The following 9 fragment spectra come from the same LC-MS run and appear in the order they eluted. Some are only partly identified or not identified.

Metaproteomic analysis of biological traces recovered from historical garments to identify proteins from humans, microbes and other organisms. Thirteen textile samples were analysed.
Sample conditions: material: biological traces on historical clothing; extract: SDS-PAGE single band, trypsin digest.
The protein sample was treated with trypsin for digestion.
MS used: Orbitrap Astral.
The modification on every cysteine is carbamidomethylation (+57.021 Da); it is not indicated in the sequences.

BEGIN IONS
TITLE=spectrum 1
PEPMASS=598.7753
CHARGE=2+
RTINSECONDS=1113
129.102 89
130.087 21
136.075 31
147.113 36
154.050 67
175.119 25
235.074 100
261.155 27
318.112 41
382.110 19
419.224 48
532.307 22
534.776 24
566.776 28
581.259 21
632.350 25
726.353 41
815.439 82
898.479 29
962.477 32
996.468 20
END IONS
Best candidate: SM[Oxidation]M[Oxidation]PWISANK 99%
Mods: oxidation on M2 and oxidation on M3; Calculated monoisotopic mass: 1195.5366 Da; Matched intensity: 69%; Bonds covered: 6 of 9
Interpreted peaks: [(147.113, "y1"), (261.155, "y2"), (419.224, "y4"), (532.307, "y5"), (815.439, "y7"), (962.477, "y8"), (235.074, "b2"), (382.110, "b3"), (129.102, "y1-H2O"), (130.087, "y1-NH3"), (898.479, "y8-CH4SO"), (318.112, "b3-CH4SO"), (566.776, "prec-CH4SO++")]

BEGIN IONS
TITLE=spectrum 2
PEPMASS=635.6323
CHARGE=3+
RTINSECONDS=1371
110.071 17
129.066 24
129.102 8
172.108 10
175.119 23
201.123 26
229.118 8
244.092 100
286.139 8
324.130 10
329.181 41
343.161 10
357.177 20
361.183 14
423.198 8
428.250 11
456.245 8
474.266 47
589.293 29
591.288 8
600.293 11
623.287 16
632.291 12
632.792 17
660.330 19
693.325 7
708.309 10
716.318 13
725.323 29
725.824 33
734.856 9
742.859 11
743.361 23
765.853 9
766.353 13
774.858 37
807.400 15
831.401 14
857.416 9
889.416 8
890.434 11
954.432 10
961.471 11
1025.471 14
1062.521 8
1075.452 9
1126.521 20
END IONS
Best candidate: AGDIVGEHTAM[Oxidation]FADIGER 99%
Mods: oxidation on M11; Calculated monoisotopic mass: 1903.8734 Da; Matched intensity: 88%; Bonds covered: 14 of 17
Interpreted peaks: [(175.119, "y1"), (361.183, "y3"), (474.266, "y4"), (589.293, "y5"), (660.330, "y6"), (807.400, "y7"), (954.432, "y8"), (1025.471, "y9"), (1126.521, "y10"), (632.291, "y11++"), (725.323, "y13++"), (774.858, "y14++"), (831.401, "y15++"), (129.066, "b2"), (244.092, "b3"), (357.177, "b4"), (456.245, "b5"), (623.287, "b12++"), (716.318, "b14++"), (890.434, "y8-CH4SO"), (961.471, "y9-CH4SO"), (1062.521, "y10-CH4SO"), (600.293, "y11-CH4SO++"), (693.325, "y13-CH4SO++"), (742.859, "y14-CH4SO++"), (765.853, "y14-H2O++"), (329.181, "a4"), (428.250, "a5"), (201.123, "internal DI-CO"), (229.118, "internal DI"), (286.139, "internal GDI"), (324.130, "internal GEH"), (423.198, "internal VGEH"), (110.071, "H immonium"), (632.792, "y11++ iso1"), (725.824, "y13++ iso1"), (766.353, "y14-H2O++ iso1")]

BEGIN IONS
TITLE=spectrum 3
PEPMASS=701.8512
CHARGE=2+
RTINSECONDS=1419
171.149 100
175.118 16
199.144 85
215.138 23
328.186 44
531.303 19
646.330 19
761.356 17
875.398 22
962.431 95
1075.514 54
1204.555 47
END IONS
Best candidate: VVEISNDDAWVR 75%; alternatively VVELSNDDAWVR 25%
Interpreted peaks, assuming the first: [(175.118, "y1"), (531.303, "y4"), (646.330, "y5"), (761.356, "y6"), (875.398, "y7"), (962.431, "y8"), (1075.514, "y9"), (1204.555, "y10"), (199.144, "b2"), (328.186, "b3"), (171.149, "a2")]

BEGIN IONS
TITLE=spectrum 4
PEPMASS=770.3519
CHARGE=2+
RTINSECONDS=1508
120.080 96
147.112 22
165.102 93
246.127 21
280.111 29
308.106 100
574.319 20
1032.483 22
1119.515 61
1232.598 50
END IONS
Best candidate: FCLSDDEVNELAK 90%
Mods: only the fixed ones; Calculated monoisotopic mass: 1538.6923 Da; Matched intensity: 78%; Bonds covered: 5 of 12
Interpreted peaks: [(147.112, "y1"), (574.319, "y5"), (1032.483, "y9"), (1119.515, "y10"), (1232.598, "y11"), (308.106, "b2"), (280.111, "a2"), (120.080, "F immonium")]

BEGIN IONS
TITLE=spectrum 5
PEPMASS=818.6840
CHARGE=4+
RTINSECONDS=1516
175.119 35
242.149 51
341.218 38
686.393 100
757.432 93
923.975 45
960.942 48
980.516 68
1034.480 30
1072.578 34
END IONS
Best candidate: IQVIVDHALKGEHYDQLIAADNAAGNQIVR 90%
Mods: none; Calculated monoisotopic mass: 3270.7109 Da; Matched intensity: 86%; Bonds covered: 8 of 29
Interpreted peaks: [(175.119, "y1"), (686.393, "y6"), (757.432, "y7"), (242.149, "b2"), (341.218, "b3"), (923.975, "b16++"), (980.516, "b17++"), (1072.578, "b19++")]

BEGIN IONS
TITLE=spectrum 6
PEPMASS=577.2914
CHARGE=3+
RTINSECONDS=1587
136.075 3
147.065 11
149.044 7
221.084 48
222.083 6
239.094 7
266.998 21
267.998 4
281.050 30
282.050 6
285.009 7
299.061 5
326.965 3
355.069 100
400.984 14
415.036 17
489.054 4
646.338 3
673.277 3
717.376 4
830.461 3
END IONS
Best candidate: ADSADAAAVQLAVDDAVK 60%
Interpreted peaks: [(646.338, "y6"), (717.376, "y7"), (830.461, "y8"), (673.277, "b8")]

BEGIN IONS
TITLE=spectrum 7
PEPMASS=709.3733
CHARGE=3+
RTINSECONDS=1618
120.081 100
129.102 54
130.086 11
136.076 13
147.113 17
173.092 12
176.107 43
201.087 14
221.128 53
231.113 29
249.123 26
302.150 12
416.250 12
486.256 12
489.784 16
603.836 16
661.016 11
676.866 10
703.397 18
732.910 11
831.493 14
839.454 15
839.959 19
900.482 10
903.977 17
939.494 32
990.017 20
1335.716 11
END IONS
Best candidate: FTAEDVKEIDFKDLNTLK 99%
Mods: none; Calculated monoisotopic mass: 2125.0943 Da; Matched intensity: 84%; Bonds covered: 10 of 17
Interpreted peaks: [(147.113, "y1"), (703.397, "y6"), (831.493, "y7"), (416.250, "y7++"), (489.784, "y8++"), (603.836, "y10++"), (1335.716, "y11"), (839.454, "y14++"), (903.977, "y15++"), (939.494, "y16++"), (990.017, "y17++"), (249.123, "b2"), (129.102, "y1-H2O"), (130.086, "y1-NH3"), (231.113, "b2-H2O"), (302.150, "b3-H2O"), (221.128, "a2"), (173.092, "internal TA"), (201.087, "internal AE"), (486.256, "internal KEID"), (120.081, "F immonium"), (839.959, "y14++ iso1")]

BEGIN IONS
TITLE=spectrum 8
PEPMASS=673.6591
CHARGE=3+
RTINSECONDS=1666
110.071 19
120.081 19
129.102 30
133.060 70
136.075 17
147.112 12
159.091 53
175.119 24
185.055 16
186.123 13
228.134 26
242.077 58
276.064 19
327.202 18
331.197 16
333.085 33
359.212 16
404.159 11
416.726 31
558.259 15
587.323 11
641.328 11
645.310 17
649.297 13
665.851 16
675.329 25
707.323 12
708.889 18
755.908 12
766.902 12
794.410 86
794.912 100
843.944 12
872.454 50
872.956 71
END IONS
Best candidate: DCGVGDELLLDDGRVVMR 90%
Mods: only the fixed ones; Calculated monoisotopic mass: 2017.9561 Da; Matched intensity: 46%; Bonds covered: 7 of 17
Interpreted peaks: [(175.119, "y1"), (359.212, "y6++"), (416.726, "y7++"), (587.323, "y10++"), (794.410, "y14++"), (843.944, "y15++"), (872.454, "y16++"), (276.064, "b2"), (333.085, "b3"), (794.912, "y14++ iso1"), (872.956, "y16++ iso1")]

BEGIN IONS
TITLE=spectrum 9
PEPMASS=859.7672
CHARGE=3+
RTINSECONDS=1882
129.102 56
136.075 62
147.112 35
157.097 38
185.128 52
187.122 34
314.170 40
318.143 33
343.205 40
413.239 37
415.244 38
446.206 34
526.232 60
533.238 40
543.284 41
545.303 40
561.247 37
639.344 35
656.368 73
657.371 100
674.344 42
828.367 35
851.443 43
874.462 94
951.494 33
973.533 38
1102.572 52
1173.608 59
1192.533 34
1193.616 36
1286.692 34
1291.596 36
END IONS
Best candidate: GVAM[Oxidation]ASPFGSEAAVIAEVSIENGQVK 90%
Mods: oxidation on M4; Calculated monoisotopic mass: 2576.2792 Da; Matched intensity: 52%; Bonds covered: 12 of 25
Interpreted peaks: [(147.112, "y1"), (545.303, "y5"), (674.344, "y6"), (874.462, "y8"), (973.533, "y9"), (1102.572, "y10"), (1173.608, "y11"), (1286.692, "y12"), (157.097, "b2"), (446.206, "b5"), (533.238, "b6"), (1192.533, "b13"), (1291.596, "b14"), (129.102, "a2"), (185.128, "internal IA"), (314.170, "internal IAE"), (413.239, "internal VIAE")]